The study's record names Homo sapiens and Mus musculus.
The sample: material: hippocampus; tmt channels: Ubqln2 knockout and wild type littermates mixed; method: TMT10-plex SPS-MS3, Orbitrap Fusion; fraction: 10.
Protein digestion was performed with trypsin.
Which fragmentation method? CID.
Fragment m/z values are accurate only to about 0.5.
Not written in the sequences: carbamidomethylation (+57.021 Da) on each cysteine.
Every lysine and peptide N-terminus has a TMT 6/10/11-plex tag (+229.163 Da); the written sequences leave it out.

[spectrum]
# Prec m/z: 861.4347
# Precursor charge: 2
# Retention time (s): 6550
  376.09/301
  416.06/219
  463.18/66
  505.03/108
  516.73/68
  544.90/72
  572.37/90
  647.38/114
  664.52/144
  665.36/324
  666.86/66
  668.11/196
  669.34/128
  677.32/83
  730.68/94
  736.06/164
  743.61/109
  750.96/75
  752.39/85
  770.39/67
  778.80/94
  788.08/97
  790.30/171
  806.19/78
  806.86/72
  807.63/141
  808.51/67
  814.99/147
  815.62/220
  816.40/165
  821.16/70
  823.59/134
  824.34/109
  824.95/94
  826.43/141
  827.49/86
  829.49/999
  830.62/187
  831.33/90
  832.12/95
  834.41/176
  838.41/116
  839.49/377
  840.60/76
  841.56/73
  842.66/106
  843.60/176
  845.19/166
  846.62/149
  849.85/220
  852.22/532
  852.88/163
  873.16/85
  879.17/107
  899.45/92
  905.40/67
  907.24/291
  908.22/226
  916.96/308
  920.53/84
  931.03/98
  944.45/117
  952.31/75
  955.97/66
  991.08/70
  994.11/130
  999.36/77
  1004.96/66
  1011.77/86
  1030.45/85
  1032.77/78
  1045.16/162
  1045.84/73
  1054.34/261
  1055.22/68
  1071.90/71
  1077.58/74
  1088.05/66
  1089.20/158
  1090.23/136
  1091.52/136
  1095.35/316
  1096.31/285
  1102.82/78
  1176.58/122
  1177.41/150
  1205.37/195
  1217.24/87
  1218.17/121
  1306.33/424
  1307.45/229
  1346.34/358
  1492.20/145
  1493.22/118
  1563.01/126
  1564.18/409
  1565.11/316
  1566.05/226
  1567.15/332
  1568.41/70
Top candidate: WTCTEFYEK, 0.99
PTMs: only the fixed ones
Formula: C74[13C]8H118N14[15N]2O22S
Calculated mass: 1720.8536 Da
Share of listed intensity explained: 22%
Backbone bonds with an ion: 7 of 8
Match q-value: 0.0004
Residues the ladder does not order: C3-T4
Fragment ions: 376.09 [y1] | 416.06 [b1] | 505.03 [y2] | 668.11 [y3] | 852.22 [p-H2O++] | 907.24 [b5] | 944.45 [y5] | 1054.34 [b6] | 1055.22 [b6 13C] | 1205.37 [y7] | 1217.24 [b7] | 1306.33 [y8] | 1307.45 [y8 13C] | 1346.34 [b8]